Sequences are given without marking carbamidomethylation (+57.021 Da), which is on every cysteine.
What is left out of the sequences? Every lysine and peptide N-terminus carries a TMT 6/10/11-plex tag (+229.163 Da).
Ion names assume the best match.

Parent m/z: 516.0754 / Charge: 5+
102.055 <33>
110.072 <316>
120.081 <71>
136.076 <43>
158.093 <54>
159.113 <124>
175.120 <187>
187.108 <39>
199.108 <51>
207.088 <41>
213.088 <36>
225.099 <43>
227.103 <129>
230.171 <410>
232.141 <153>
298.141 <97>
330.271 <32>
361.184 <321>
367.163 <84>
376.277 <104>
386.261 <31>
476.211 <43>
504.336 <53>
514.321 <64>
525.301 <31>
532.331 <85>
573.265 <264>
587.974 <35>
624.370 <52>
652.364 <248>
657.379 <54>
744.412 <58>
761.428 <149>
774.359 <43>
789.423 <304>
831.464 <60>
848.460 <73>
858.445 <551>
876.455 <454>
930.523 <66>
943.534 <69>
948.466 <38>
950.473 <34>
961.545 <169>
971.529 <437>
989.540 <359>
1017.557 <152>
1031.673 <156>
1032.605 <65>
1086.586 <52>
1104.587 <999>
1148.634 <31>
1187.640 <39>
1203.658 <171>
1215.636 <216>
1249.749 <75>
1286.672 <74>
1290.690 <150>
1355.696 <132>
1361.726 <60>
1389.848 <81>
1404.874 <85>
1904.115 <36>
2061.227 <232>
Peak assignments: y1 = 175.120, y2 = 232.141, y3 = 361.184, y4 = 476.211, y5 = 573.265, y6 = 930.523, y7 = 1017.557, y8 = 1104.587, y9 = 1203.658, y10 = 1290.690, y11 = 1361.726, b4 = 652.364, b5 = 789.423, b6 = 876.455, b7 = 989.540, b8 = 1086.586, b9 = 1215.636, b10 = 1286.672, y1-NH3 = 158.093, b6-H2O = 858.445, b7-H2O = 971.529, b11-H2O = 1355.696, a3 = 525.301, a4 = 624.370, a5 = 761.428, a6 = 848.460, a7 = 961.545, a9 = 1187.640, internal SV-CO = 159.113, internal SV = 187.108, internal PE-CO = 199.108, internal HS-H2O = 207.088, internal PD = 213.088, internal HS = 225.099, internal PE = 227.103, internal PEA = 298.141, internal SSK-H2O = 514.321, internal SSK = 532.331, internal SKPD = 657.379, E immonium = 102.055, H immonium = 110.072, cleaved tag = 230.171
Proposed peptide: GEHVHSLPEASVSSKPDEGR
Est. probability: 0.99
PTMs: only the fixed ones
Chemical formula: C104[13C]8H180N30[15N]2O37
Mass error: +0.4 ppm
Explained intensity: 83%
Protein match: OTU domain-containing protein 4 (OTUD4, Q01804)
Position in protein: 917-936
Protein's organism: Homo sapiens
Neutral mass: 2575.341 Da
Residues whose order the peaks leave open: G1-V4

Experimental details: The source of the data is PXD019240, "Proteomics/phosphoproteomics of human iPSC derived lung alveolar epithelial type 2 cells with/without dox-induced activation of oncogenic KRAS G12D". Sample species: Homo sapiens. Conditions of this sample: strain: iPSC line with NKX2-1 GFP and SFTPC tdTomato reporters; material: iPSC-derived alveolar epithelial type 2 cells; genotype: doxycycline-inducible KRAS G12D in AAVS1; extract: whole proteome; tmt mix: doxycycline vs vehicle. Enzyme used for proteolysis: trypsin. Acquired on Q Exactive HF-X. These are deconvoluted peaks, so an ion of higher charge, the precursor included, can appear at its 1+ m/z.